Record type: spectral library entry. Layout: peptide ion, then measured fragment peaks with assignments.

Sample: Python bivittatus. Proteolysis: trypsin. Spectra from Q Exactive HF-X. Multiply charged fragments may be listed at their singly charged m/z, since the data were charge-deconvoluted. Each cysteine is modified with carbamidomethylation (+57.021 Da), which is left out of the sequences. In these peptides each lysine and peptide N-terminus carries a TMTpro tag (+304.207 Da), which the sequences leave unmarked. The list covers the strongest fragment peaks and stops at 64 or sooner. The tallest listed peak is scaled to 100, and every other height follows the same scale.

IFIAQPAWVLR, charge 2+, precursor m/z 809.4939
110.072;7
120.081;5 = imm F
136.076;4
158.093;2 = y1-NH3
159.092;6 = imm W
169.097;1
175.119;14 = y1
230.170;9
232.177;2
233.180;4
261.160;2
271.177;2 = y2-NH3
288.203;2 = y2
304.230;1
305.214;14 = tag ion
323.225;6
355.176;3 = int PAW
375.249;2
387.271;1 = y3
388.289;2
390.304;13 = a1
404.284;1
418.299;27 = b1
451.320;5
454.245;3 = int PAWV
504.279;1
533.326;14
537.374;1 = a2
565.367;11 = b2
573.351;1 = y4
616.361;1
646.429;1
650.455;2 = a3
668.394;5
678.452;9 = b3
696.389;15
724.415;3 = y6-NH3
741.441;10 = y6
749.489;7 = b4
781.479;3
849.551;1 = a5
869.500;4 = y7
877.547;13 = b5
881.466;3
940.537;13 = y8
974.599;2 = b6
1045.639;6 = b7
1053.621;9 = y9
1183.663;1 = y10-NH3
1190.643;2
1200.689;29 = y10
1313.775;4
1385.813;3
1388.819;6
1439.822;4
1441.825;5
1445.837;4
1456.842;54
1461.859;100
1486.845;10
1617.981;97 = precursor
2009.125;1
2265.275;2
2270.294;5
Estimated confidence: 99%

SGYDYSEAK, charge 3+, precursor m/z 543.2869
110.072;10
120.081;6
136.076;4 = imm Y
155.081;2
171.076;3
175.119;3
187.144;3
189.087;3 = int SE-CO
199.072;4 = int SE-H2O
201.123;5
209.572;8
209.581;6
215.139;2
217.082;4 = int SE
226.164;2 = y1++
229.118;6
230.170;10
232.177;3
233.180;5
248.194;2
305.214;29 = tag ion
322.241;3
323.225;4
362.236;5
362.274;3
364.182;2
378.268;3
388.251;7
388.288;12
402.255;2
406.262;46
442.277;3
450.317;10
451.320;100 = y1
477.249;2
501.335;3
506.920;4
519.346;13
519.759;3
521.353;6
522.357;63 = y2
534.533;5
535.590;4
536.372;3
555.361;3
573.946;3
633.386;4 = y3-H2O
634.373;58 = y3-NH3
651.401;8 = y3
664.663;2
666.334;2
667.004;2
689.357;3
691.393;2
717.409;14
725.348;3
735.420;17
738.431;16 = y4
772.363;3
786.482;3
789.461;3
857.519;5
986.417;5
1305.638;4
Estimated confidence: 95%

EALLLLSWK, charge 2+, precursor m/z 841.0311
110.072;14
120.081;17
136.076;7
159.092;5 = imm W
169.097;2
173.149;2
175.119;7
175.156;2
230.170;26
232.177;5
233.180;9
244.093;2
248.194;2
305.214;22 = tag ion
323.225;9
339.211;2
388.288;9
390.304;2
406.263;5 = a1
409.220;3
418.298;5
434.257;29 = b1
442.274;3
451.320;51 = y1
452.283;2
457.731;3
468.278;5
477.299;3 = a2
505.294;29 = b2
580.363;2
590.384;7 = a3
611.355;4
618.378;49 = b3
637.399;33 = y2
654.356;2
703.469;4 = a4
712.403;2
724.431;48 = y3
731.462;65 = b4
740.398;12
785.411;4
816.550;3 = a5
837.516;33 = y4
837.573;2
843.542;2
844.546;57 = b5
908.562;2
915.457;6
950.531;2
950.600;24 = y5
957.630;30 = b6
1026.651;10 = b7-H2O
1044.664;14 = b7
1063.683;15 = y6
1176.767;7 = y7
1212.734;6 = b8-H2O
1247.808;8 = y8
1376.845;4
1448.878;2
1451.891;4
1519.917;33
1525.936;63
1663.042;5
1681.053;100 = precursor
Estimated confidence: 99%